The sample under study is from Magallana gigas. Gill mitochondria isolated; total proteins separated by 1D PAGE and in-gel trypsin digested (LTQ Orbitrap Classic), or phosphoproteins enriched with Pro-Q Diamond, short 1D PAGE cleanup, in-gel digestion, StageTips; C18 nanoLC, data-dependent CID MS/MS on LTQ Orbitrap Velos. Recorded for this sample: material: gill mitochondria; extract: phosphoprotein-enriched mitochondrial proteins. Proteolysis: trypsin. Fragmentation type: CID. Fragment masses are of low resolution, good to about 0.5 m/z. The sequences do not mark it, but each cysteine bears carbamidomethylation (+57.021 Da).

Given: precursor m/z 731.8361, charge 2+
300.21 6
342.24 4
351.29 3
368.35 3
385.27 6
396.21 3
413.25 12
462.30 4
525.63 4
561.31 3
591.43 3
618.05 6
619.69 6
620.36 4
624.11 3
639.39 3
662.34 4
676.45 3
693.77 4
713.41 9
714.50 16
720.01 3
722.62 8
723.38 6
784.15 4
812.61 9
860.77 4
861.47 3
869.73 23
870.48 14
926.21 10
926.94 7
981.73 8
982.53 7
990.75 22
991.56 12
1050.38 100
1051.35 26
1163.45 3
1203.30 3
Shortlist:
1. ANNLPCMTADDLK (high, 99%)
PTMs: only the fixed ones
Share of listed intensity explained: 44%
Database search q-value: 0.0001
Measured neutral mass: 1461.658 Da
Stretches of unproven order: A1-N2, P5-M7, A9-D11, L12-K13
Labelled peaks:
mz,ion
561.31,y5+
662.34,y6+
1050.38,y9+
1163.45,y10+
639.39,y11++
300.21,b3+
413.25,b4+
1203.30,b11+
396.21,b4-NH3+
385.27,a4+
1051.35,y9+ isotope